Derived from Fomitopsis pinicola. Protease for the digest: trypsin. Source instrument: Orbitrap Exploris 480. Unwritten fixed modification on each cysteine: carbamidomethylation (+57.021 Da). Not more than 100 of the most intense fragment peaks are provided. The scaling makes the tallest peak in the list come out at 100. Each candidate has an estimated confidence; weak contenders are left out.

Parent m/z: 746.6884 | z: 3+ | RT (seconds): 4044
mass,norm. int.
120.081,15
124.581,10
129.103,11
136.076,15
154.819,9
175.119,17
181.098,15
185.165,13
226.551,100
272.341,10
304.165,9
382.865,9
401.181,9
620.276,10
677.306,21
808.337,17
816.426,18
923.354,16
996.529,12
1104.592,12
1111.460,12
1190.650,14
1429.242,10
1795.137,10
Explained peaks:
y1 +R	175.119
y2 +E	304.165
y5 +GMQ	620.276
y6 +G	677.306
y7 +M	808.337
y8 +D	923.354
y10 +ST	1111.460
b8	816.426
b10-H2O	996.529
Imm-Y	136.076
Putative peptide: IPSAVGYQPTLSTDMGGMQER [0.90]
Modified residues: none; Elemental formula: C94H152N26O33S2; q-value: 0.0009